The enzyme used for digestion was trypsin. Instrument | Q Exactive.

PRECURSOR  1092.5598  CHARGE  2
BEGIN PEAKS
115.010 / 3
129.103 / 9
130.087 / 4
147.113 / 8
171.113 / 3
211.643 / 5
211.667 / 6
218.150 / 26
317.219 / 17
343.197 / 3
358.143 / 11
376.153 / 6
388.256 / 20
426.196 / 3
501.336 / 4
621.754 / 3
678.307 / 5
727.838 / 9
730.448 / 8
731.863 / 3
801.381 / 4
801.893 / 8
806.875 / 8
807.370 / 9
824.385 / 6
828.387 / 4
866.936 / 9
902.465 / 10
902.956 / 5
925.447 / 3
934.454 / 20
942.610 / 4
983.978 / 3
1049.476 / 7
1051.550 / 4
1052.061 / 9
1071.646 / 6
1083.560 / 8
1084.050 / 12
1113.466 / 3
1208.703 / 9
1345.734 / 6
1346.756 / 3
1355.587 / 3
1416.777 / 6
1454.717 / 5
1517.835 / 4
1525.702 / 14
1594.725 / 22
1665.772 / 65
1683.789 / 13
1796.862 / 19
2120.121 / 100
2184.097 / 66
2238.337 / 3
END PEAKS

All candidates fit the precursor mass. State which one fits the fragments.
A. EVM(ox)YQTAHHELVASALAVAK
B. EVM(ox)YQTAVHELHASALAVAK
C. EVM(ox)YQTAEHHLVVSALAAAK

A = EVM(ox)YQTAHHELVASALAVAK.

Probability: 0.99
Peak identities: [(2184.097, "parent"), (1665.772, "b(15)-H2O"), (218.150, "y(2)"), (1594.725, "b(14)-H2O"), (388.256, "y(4)"), (934.454, "b(17)^2"), (1796.862, "b(16)"), (317.219, "y(3)"), (1525.702, "b(13)"), (1683.789, "b(15)"), (1084.050, "parent-NH3^2"), (358.143, "b(3)-H2O"), (1208.703, "y(12)"), (727.838, "b(12)^2"), (129.103, "y(1)-H2O"), (147.113, "y(1)"), (1083.560, "parent-H2O^2"), (806.875, "b(14)^2"), (730.448, "y(8)"), (1049.476, "b(9)-CH4SO"), (1345.734, "y(13)"), (376.153, "b(3)"), (1416.777, "y(14)"), (1071.646, "y(11)"), (678.307, "b(11)^2"), (130.087, "y(1)-NH3"), (1517.835, "y(15)"), (501.336, "y(5)"), (942.610, "y(10)"), (1355.587, "b(11)"), (925.447, "b(17)-H2O^2"), (983.978, "b(18)^2"), (621.754, "b(10)^2"), (1113.466, "b(9)"), (343.197, "internal ASAL"), (171.113, "internal VA")]